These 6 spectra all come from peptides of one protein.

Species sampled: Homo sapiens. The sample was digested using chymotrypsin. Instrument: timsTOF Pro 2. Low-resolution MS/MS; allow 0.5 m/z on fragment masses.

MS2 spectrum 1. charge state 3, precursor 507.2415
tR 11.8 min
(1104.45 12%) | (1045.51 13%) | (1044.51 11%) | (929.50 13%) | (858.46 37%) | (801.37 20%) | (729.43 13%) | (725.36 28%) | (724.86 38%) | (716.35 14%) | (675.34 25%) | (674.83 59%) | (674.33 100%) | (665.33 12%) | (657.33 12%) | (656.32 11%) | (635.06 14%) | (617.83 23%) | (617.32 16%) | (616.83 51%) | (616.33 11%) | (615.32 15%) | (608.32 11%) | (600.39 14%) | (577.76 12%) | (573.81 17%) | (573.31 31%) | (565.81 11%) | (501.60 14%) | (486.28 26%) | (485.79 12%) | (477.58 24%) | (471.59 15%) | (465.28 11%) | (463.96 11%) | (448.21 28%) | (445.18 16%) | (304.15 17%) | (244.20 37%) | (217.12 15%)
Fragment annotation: y2 = 244.20, a5 = 448.21, y8 2+ = 465.28, prec-H2O 3+ = 501.60, y10 2+ = 573.31, y5 = 600.39, y11 2+ = 616.83, y12 2+ = 674.33, y13 2+ = 724.86, y6 = 729.43, y7 = 858.46, y8 = 929.50, y9 = 1044.51
Possible peptides:
  ATDSTDAEEDKIPK	99%

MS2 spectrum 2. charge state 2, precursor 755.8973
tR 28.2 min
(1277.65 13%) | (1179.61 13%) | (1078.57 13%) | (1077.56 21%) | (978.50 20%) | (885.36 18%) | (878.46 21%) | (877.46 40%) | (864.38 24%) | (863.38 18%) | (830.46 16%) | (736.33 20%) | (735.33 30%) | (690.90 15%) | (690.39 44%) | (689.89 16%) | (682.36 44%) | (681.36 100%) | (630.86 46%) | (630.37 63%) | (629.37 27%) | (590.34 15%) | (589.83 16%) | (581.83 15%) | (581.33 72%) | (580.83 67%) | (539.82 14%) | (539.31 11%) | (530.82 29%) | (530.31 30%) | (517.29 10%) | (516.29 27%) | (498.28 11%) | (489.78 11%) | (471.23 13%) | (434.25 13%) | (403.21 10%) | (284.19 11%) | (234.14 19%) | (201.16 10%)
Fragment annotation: y2 = 234.14, y4 = 434.25, b4 = 471.23, b9 2+ = 489.78, y5-NH3 = 516.29, y5-NH3 iso1 = 517.29, b10 2+ = 539.31, b11 2+ = 589.83, b6 = 681.36, b6 iso1 = 682.36, b13 2+ = 689.89, y8 = 830.46, b8 = 877.46, b8 iso1 = 878.46, b9 = 978.50, b10 = 1077.56, b10 iso1 = 1078.57, b12 = 1277.65
Possible peptides:
  FHGEPIPVTVTVTN	99%

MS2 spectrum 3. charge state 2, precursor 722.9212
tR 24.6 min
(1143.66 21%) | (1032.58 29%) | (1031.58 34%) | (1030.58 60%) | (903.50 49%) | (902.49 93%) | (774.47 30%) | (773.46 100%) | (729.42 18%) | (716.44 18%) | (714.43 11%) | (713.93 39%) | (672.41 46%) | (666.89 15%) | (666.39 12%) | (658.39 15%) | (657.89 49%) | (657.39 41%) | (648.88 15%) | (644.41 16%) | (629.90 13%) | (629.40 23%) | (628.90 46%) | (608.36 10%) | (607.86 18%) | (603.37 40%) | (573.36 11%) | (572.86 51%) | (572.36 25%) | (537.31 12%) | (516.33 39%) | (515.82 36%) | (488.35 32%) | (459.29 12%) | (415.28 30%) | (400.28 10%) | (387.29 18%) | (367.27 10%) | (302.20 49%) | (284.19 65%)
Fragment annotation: b3-H2O = 284.19, b3 = 302.20, a4 or y7 2+ = 387.29, b4 = 415.28, y4 = 488.35, y9 2+ = 515.82, y10 2+ = 572.36, y5 = 603.37, b11 2+ = 607.86, y11 2+ = 628.90, a6 = 644.41, b12 2+ = 657.39, b6 = 672.41, prec-H2O 2+ = 713.93, y6 = 716.44, b7 = 729.42, y7 = 773.46, y7 iso1 = 774.47, y8 = 902.49, y8 iso1 = 903.50, y9 = 1030.58, y9 iso1 = 1031.58, y10 = 1143.66
Possible peptides:
  STIIKEGIDRTVL	99%

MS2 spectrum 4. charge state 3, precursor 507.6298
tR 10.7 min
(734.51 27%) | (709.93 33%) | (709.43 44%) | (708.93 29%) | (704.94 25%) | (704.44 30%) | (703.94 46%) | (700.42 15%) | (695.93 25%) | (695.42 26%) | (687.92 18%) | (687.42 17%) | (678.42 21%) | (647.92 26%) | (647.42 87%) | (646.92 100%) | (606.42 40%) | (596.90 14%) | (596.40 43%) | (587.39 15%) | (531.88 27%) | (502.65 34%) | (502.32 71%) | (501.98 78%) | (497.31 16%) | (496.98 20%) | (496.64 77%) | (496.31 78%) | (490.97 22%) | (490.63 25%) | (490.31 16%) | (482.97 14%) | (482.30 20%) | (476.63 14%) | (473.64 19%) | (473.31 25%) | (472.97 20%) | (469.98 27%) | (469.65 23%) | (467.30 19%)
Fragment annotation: prec-H2O 3+ = 501.98, y9 2+ = 531.88, b5 or y10-H2O 2+ = 587.39, y10 2+ = 596.40, y5 = 606.42, y11 2+ = 646.92, b12 2+ = 678.42, y12 2+ = 703.94, y6 = 734.51
Possible peptides:
  NNTEKTVKKIKAF	99%

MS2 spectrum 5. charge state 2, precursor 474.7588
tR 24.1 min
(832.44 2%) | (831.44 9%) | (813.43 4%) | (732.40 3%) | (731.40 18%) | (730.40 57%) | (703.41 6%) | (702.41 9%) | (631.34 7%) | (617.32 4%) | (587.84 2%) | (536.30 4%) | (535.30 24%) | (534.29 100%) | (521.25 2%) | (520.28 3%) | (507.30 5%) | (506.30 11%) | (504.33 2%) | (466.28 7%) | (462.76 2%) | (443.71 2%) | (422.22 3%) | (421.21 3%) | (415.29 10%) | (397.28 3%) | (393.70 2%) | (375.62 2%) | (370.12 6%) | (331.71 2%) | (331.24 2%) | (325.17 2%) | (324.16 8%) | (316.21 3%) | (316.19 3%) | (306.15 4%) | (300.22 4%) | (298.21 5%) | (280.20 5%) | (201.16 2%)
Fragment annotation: y2-H2O = 201.16, y3-H2O = 300.22, b3-H2O = 306.15, b3 = 324.16, y4-H2O = 397.28, y4 = 415.29, b4 = 421.21, a5 = 506.30, b5 = 534.29, b5 iso1 = 535.30, b6 = 631.34, a7 = 702.41, b7 = 730.40, b7 iso1 = 731.40, b8-H2O = 813.43, b8 = 831.44, b8 iso1 = 832.44
Possible peptides:
  HGEPIPVTV	99%

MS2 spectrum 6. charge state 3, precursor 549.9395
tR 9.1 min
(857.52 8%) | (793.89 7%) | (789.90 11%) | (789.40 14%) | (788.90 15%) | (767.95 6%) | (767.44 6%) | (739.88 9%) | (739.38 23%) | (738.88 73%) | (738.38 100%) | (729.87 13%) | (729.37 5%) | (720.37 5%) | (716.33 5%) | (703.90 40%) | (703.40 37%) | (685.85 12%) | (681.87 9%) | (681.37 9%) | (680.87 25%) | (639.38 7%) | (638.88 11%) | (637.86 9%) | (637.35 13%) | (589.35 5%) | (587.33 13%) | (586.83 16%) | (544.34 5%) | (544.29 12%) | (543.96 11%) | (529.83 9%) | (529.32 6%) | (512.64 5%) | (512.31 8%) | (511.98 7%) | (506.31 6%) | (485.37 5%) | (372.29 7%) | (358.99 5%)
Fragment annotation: y3 = 372.29, y4 = 485.37, y9 2+ = 529.32, prec-H2O 3+ = 544.29, y10 2+ = 586.83, y11 2+ = 637.35, b12 2+ = 638.88, y12 2+ = 680.87, y13 2+ = 738.38, y14 2+ = 788.90, y7 = 857.52
Possible peptides:
  ATDSTDAEEDKIPKK	99%

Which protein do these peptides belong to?
S-arrestin (SAG, P10523).

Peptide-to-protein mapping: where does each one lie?
ATDSTDAEEDKIPK (157-170), ATDSTDAEEDKIPKK (157-171), FHGEPIPVTVTVTN (219-232), HGEPIPVTV (220-228), NNTEKTVKKIKAF (232-244), STIIKEGIDRTVL (313-325).

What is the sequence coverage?
They cover 13% of the protein, 54 of its 405 residues.